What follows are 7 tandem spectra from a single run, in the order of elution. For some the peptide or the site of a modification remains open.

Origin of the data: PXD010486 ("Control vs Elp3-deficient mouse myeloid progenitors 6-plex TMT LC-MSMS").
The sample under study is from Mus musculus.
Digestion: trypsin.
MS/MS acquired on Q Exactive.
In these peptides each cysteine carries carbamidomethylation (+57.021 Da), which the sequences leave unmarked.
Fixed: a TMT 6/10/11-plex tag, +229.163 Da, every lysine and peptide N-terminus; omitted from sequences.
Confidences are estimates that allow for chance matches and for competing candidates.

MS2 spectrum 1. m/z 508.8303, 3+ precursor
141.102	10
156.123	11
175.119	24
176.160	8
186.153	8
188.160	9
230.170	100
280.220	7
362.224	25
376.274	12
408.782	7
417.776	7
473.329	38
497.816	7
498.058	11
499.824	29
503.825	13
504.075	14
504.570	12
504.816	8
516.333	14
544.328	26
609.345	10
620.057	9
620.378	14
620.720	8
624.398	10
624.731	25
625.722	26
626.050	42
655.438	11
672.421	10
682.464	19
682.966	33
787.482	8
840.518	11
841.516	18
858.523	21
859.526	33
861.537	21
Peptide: no peptide assigned

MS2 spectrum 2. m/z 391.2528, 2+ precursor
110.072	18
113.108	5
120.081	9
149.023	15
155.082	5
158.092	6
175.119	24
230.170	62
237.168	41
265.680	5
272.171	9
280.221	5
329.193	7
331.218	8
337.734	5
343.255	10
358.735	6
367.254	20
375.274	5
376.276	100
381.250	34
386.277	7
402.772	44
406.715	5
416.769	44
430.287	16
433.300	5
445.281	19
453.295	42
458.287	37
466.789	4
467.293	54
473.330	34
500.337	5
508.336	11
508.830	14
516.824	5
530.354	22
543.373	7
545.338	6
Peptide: no reliable match

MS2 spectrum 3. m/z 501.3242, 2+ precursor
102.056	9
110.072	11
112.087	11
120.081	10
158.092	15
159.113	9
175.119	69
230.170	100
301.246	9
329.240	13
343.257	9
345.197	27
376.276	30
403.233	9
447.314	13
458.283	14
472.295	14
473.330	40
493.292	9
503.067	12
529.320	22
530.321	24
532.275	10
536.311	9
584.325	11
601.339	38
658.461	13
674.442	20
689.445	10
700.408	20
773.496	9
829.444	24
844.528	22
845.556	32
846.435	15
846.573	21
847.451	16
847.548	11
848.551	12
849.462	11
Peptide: none found

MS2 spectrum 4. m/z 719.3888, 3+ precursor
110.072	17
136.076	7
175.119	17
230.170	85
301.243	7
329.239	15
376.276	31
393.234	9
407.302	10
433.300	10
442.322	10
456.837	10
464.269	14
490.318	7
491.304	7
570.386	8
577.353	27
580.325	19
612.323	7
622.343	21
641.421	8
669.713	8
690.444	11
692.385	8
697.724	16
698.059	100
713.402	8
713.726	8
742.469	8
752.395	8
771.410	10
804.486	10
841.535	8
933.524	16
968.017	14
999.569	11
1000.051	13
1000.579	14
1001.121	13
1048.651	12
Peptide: YAILNEPFKGEM[+15.9949]NR
Estimated probability: 65%
Fragment annotation:
136.076 Imm-Y
175.119 y(1)
230.170 tag ion
393.234 b(1)
464.269 b(2)
577.353 b(3)
580.325 y(8)-CH4SO^2+
612.323 y(8)^2+
690.444 b(4)
698.059 p-CH4SO^3+
713.726 p-NH3^3+
804.486 b(5)
933.524 b(6)
Probable second peptide in the scan: VLQATVVAVGSGGKGK [z=3] - y(1) 376.276, y(2) 433.300, b(2) 442.322, b(4) 641.421, b(5) 742.469, b(6) 841.535, y(7) 1048.651

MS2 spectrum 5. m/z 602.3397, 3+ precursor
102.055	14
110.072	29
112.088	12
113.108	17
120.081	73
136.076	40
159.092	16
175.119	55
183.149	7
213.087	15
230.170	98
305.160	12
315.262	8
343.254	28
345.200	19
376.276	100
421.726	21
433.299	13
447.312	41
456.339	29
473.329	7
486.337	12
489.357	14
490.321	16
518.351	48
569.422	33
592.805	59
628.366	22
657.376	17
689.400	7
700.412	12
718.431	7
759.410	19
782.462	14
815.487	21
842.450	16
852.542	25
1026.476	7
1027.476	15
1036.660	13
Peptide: LPMGMTAENLAAK
Estimated probability: 85%
Calculated mass: 1803.9993 Da; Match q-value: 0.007
Fragment annotation:
102.055 Imm-E
230.170 tag ion
315.262 a(1)
343.254 b(1)
376.276 y(1)
447.312 y(2)
518.351 y(3)
628.366 b(4)
759.410 b(5)
842.450 b(6)-H2O

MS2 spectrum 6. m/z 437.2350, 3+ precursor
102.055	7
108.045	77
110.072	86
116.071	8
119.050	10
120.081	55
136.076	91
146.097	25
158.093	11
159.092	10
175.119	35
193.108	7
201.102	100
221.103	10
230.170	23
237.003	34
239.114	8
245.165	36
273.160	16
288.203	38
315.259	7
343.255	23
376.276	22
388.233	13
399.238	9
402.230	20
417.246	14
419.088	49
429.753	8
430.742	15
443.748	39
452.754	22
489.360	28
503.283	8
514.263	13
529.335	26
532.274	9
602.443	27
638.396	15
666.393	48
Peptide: unidentified

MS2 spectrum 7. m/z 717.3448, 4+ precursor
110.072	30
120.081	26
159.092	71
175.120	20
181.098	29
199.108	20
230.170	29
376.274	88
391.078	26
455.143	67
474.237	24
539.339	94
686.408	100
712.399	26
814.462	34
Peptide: no reliable match